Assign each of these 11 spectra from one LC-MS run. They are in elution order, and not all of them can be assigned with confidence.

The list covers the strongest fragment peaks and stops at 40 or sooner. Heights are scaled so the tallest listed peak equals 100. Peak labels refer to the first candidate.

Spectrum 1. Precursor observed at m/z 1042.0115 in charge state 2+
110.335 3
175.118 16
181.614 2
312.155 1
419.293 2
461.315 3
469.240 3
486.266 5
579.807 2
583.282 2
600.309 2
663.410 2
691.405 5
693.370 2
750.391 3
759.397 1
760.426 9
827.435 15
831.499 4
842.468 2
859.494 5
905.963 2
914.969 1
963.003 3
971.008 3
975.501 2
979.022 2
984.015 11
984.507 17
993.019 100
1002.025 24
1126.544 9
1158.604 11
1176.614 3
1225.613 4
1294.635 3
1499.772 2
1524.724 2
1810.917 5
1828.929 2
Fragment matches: 175.12 y1+, 486.27 y4+, 600.31 y5+, 827.44 y7+, 1126.54 y10+, 1225.61 y11+, 461.32 b1+, 691.41 b3+, 469.24 y4-NH3+, 583.28 y5-NH3+, 1294.64 y12-H3PO4+, 1524.72 y14-H3PO4+, 760.43 b4-H3PO4+, 859.49 b5-H3PO4+, 1158.60 b8-H3PO4+, 579.81 b8-H3PO4++, 693.37 b10-H3PO4++, 1499.77 b11-H3PO4+, 750.39 b11-H3PO4++, 1810.92 b14-H3PO4+, 905.96 b14-H3PO4++, 663.41 a3+, 993.02 p-H3PO4++, 312.16 internal PVD
Candidates, best first:
#1 [TMTpro]-RTES[Phospho]VPSDINNPVDR, 99%
Modified residues: a TMTpro tag on the N-terminus and phosphorylation on S4
Molecular formula: C77[13C]7H141N24[15N]2O33P
Matched intensity: 72%

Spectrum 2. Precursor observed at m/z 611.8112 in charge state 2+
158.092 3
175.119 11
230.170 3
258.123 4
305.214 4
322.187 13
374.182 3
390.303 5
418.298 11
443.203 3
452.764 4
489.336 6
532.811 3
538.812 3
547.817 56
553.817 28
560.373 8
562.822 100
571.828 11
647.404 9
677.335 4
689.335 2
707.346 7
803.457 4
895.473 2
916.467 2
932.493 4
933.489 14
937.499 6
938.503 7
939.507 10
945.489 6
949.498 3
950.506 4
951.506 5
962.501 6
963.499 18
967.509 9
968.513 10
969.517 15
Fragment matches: 175.12 y1+, 322.19 y2+, 418.30 b1+, 489.34 b2+, 560.37 b3+, 647.40 b4+, 158.09 y1-NH3+, 707.35 y7-H3PO4+, 803.46 b6-H3PO4+, 390.30 a1+, 562.82 p-H3PO4++, 305.21 intact tag
Candidates, best first:
#1 [TMTpro]-IAASSS[Phospho]FR, 65%
#2 [TMTpro]-IAASS[Phospho]SFR, 30%
Too few site-determining ions to place the modification firmly.

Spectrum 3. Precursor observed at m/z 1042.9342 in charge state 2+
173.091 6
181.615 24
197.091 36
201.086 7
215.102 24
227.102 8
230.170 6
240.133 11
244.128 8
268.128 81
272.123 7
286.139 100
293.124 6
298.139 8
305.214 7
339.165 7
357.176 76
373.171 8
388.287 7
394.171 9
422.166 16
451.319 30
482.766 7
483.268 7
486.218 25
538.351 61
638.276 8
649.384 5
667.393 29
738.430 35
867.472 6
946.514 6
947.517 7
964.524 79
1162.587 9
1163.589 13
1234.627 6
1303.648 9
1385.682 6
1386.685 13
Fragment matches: 451.32 y1+, 538.35 y2+, 667.39 y3+, 738.43 y4+, 867.47 y5+, 964.52 y6+, 215.10 b2+, 286.14 b3+, 357.18 b4+, 486.22 b5+, 649.38 y3-H2O+, 946.51 y6-H2O+, 1162.59 y8-H3PO4+, 197.09 b2-H2O+, 268.13 b3-H2O+, 339.17 b4-H2O+, 173.09 internal TA, 201.09 internal AE, 227.10 internal EP, 244.13 internal TAA, 272.12 internal AAE, 298.14 internal PEA, 373.17 internal TAAE, 305.21 intact tag, 947.52 y6-H2O+ isotope, 1163.59 y8-H3PO4+ isotope
Candidates, best first:
#1 [Acetyl]-ATAAETS[Phospho]AS[Phospho]EPEAESK[TMTpro], 60%
#2 [Acetyl]-ATAAET[Phospho]SAS[Phospho]EPEAESK[TMTpro], 35%
#3 [Acetyl]-ATAAET[Phospho]S[Phospho]ASEPEAESK[TMTpro], 5%
Too few site-determining ions to place the modification firmly.

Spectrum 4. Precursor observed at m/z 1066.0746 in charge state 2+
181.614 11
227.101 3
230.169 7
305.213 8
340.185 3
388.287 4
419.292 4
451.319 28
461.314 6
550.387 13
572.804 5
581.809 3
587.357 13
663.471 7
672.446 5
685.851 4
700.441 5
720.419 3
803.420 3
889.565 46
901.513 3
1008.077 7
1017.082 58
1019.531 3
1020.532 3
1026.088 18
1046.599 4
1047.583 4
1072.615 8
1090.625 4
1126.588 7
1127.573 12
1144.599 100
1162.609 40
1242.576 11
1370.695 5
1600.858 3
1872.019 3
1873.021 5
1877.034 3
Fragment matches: 451.32 y1+, 550.39 y2+, 663.47 y3+, 889.57 y5+, 461.31 b1+, 1242.58 b9+, 587.36 b3-H3PO4+, 700.44 b4-H3PO4+, 901.51 b6-H3PO4+, 1144.60 b9-H3PO4+, 572.80 b9-H3PO4++, 1370.70 b11-H3PO4+, 685.85 b11-H3PO4++, 1017.08 p-H3PO4++, 227.10 internal PE, 340.19 internal PEI, 305.21 intact tag
Candidates, best first:
#1 [TMTpro]-RGS[Phospho]LSNAGDPEIVK[TMTpro], 85%
#2 [TMTpro]-RGSLS[Phospho]NAGDPEIVK[TMTpro], 15%
Too few site-determining ions to place the modification firmly.
Modified residues: a TMTpro tag on the N-terminus, phosphorylation on S3 and a TMTpro tag on K14
Molecular formula: C76[13C]14H154N21[15N]4O31P
Matched intensity: 66%

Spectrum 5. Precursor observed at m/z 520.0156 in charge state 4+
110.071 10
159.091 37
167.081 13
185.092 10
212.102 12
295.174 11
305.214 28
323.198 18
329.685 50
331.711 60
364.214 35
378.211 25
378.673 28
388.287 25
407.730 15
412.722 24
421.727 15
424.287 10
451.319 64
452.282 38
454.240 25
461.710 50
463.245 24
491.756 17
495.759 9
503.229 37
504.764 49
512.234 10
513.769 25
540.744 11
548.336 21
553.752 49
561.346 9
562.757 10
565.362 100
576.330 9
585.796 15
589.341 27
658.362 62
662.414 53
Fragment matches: 451.32 y1+, 565.36 y2+, 662.41 y3+, 331.71 y3++, 452.28 b1+, 589.34 b2+, 295.17 b2++, 378.67 b3++, 548.34 y2-NH3+, 323.20 y3-NH3++, 658.36 b3-H3PO4+, 329.69 b3-H3PO4++, 378.21 b4-H3PO4++, 421.73 b5-H3PO4++, 461.71 b5-H2O++, 512.23 b6-H2O++, 562.76 b7-H2O++, 424.29 a1+, 561.35 a2+, 167.08 internal PS-H2O, 185.09 internal PS, 212.10 internal PN, 110.07 imm. H, 159.09 imm. W, 305.21 intact tag
Candidates, best first:
#1 [TMTpro]-FHS[Phospho]PSTTWSPNK[TMTpro], 99%
Modified residues: a TMTpro tag on the N-terminus, phosphorylation on S3 and a TMTpro tag on K12
Molecular formula: C79[13C]14H140N19[15N]4O28P
Matched intensity: 68%

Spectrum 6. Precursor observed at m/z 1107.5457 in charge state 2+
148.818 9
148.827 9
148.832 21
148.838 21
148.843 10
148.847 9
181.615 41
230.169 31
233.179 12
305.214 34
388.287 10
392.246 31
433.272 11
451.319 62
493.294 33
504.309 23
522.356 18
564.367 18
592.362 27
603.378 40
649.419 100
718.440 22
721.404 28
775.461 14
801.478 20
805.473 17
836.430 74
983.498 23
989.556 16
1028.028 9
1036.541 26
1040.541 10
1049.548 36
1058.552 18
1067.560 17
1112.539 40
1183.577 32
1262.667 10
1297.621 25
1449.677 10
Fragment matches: 451.32 y1+, 649.42 y3+, 392.25 b1+, 493.29 b2+, 592.36 b3+, 721.40 b4+, 836.43 b5+, 983.50 b6+, 1112.54 b7+, 1183.58 b8+, 1297.62 b9+, 718.44 y4-H3PO4+, 564.37 a3+, 1058.55 p-H3PO4++, 305.21 intact tag
Candidates, best first:
#1 [TMTpro]-STVEDFEANTS[Phospho]PTK[TMTpro], 98%
Modified residues: a TMTpro tag on the N-terminus, phosphorylation on S11 and a TMTpro tag on K14
Molecular formula: C80[13C]14H151N18[15N]4O36P
Matched intensity: 56%

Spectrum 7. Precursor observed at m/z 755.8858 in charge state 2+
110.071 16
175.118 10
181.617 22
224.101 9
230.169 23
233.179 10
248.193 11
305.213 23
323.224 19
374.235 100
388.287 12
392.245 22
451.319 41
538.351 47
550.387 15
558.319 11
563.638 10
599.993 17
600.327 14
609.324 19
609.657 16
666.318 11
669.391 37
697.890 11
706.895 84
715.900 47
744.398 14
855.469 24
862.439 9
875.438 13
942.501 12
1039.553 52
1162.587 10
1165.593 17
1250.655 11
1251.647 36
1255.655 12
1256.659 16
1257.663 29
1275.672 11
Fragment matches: 451.32 y1+, 538.35 y2+, 669.39 y3+, 855.47 y4+, 942.50 y5+, 1039.55 y6+, 558.32 b3-H3PO4+, 744.40 b4-H3PO4+, 875.44 b5-H3PO4+, 706.90 p-H3PO4++, 305.21 intact tag
Candidates, best first:
#1 [TMTpro]-S[Phospho]PSWMSK[TMTpro], 99%
Modified residues: a TMTpro tag on the N-terminus, phosphorylation on S1 and a TMTpro tag on K7
Molecular formula: C52[13C]14H106N11[15N]4O20PS
Matched intensity: 39%

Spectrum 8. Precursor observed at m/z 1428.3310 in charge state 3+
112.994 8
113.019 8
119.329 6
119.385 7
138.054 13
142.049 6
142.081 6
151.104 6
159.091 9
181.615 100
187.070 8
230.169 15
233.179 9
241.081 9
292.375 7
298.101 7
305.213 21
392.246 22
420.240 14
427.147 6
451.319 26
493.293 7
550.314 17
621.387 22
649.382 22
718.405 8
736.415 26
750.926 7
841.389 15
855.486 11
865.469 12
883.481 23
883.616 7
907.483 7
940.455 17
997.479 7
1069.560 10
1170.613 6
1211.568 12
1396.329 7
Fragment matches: 451.32 y1+, 883.62 y2+, 750.93 y8++, 392.25 b1+, 493.29 b2+, 550.31 b3+, 649.38 b4+, 736.42 b5+, 883.48 b6+, 1069.56 b7+, 1170.61 b8+, 718.41 b5-H2O+, 865.47 b6-H2O+, 621.39 a4+, 855.49 a6+, 159.09 imm. W, 305.21 intact tag
Candidates, best first:
#1 [TMTpro]-STGVSFWTQDS[Phospho]DENEQEQQSDTEEGSNK[TMTpro]K[TMTpro], 45%
#2 [TMTpro]-STGVSFWTQDSDENEQEQQS[Phospho]DTEEGSNK[TMTpro]K[TMTpro], 35%
#3 [TMTpro]-STGVSFWTQDSDENEQEQQSDTEEGS[Phospho]NK[TMTpro]K[TMTpro], 5%
Too few site-determining ions to place the modification firmly.

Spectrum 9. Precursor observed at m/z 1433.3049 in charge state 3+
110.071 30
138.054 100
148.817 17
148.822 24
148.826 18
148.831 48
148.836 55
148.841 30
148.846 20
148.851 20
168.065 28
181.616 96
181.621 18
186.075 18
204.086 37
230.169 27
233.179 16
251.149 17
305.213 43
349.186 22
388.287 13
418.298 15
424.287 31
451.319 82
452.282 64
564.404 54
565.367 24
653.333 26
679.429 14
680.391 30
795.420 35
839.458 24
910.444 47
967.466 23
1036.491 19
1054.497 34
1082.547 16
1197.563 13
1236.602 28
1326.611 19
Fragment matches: 451.32 y1+, 564.40 y2+, 679.43 y3+, 839.46 y4+, 1082.55 y6+, 1197.56 y7+, 1326.61 y8+, 452.28 b1+, 565.37 b2+, 680.39 b3+, 795.42 b4+, 910.44 b5+, 967.47 b6+, 1054.50 b7+, 1036.49 b7-H2O+, 1236.60 b9-H3PO4+, 424.29 a1+, 251.15 internal HL, 110.07 imm. H, 305.21 intact tag
Candidates, best first:
#1 [TMTpro]-FLDDDGSIS[Phospho]PIEESTAEDEDATHLEDNEC[Carbamidomethyl]DIK[TMTpro], 75%
#2 [TMTpro]-FLDDDGSISPIEES[Phospho]TAEDEDATHLEDNEC[Carbamidomethyl]DIK[TMTpro], 5%
Too few site-determining ions to place the modification firmly.

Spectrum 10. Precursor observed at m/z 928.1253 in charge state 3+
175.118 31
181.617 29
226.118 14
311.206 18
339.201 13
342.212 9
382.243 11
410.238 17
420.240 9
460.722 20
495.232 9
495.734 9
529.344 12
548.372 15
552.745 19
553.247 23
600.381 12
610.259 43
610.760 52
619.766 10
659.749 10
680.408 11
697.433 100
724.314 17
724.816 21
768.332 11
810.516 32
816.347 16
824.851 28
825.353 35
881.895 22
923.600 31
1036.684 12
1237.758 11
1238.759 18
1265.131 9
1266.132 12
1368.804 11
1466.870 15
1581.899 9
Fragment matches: 175.12 y1+, 529.34 y5+, 600.38 y6+, 697.43 y7+, 810.52 y8+, 923.60 y9+, 1036.68 y10+, 1237.76 y12+, 420.24 b1+, 460.72 b5++, 342.21 y3-NH3+, 680.41 y7-NH3+, 495.23 b6-H3PO4++, 552.75 b7-H3PO4++, 610.26 b8-H3PO4++, 724.31 b10-H3PO4++, 824.85 b12-H3PO4++, 226.12 internal PAG, 339.20 internal LPAG, 410.24 internal PAGIA, 495.73 b6-H3PO4++ isotope, 553.25 b7-H3PO4++ isotope, 610.76 b8-H3PO4++ isotope, 724.82 b10-H3PO4++ isotope, 825.35 b12-H3PO4++ isotope
Candidates, best first:
#1 [TMTpro]-DRDNDS[Phospho]DDVESNLLLPAGIALR, 99%
Modified residues: a TMTpro tag on the N-terminus and phosphorylation on S6
Molecular formula: C107[13C]7H190N31[15N]2O45P
Matched intensity: 73%

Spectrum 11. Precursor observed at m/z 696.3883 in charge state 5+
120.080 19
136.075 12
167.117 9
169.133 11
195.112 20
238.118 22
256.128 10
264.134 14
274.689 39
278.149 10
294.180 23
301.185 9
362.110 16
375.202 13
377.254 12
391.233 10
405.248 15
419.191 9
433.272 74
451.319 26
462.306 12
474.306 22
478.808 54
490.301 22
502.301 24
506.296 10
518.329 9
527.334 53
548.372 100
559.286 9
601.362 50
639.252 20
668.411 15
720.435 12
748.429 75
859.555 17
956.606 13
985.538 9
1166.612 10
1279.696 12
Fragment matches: 451.32 y1+, 548.37 y2+, 274.69 y2++, 859.56 y5+, 956.61 y6+, 478.81 y6++, 527.33 y7++, 433.27 b1+, 601.36 b3+, 748.43 b4+, 1166.61 b8+, 1279.70 b9+, 518.33 y7-H2O++, 985.54 b7-H2O+, 720.44 a4+, 167.12 internal PP-CO, 195.11 internal PP, 238.12 internal PAS-H2O, 256.13 internal PAS, 294.18 internal PPV, 362.11 internal PPS[Phospho], 391.23 internal PPVP, 419.19 internal PASY, 490.30 internal PPVPV, 506.30 internal PPPTL, 120.08 imm. F, 136.08 imm. Y
Candidates, best first:
#1 [TMTpro]-QPAFPASYIPPS[Phospho]PPTPPVPVPPPTLPK[TMTpro], 60%
#2 [TMTpro]-QPAFPASYIPPSPPT[Phospho]PPVPVPPPTLPK[TMTpro], 30%
Too few site-determining ions to place the modification firmly.

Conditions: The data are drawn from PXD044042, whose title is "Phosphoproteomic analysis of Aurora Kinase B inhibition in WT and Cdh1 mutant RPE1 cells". The biological material was derived from Homo sapiens. Protease: trypsin. Instrument: Orbitrap Eclipse (fragmentation by HCD).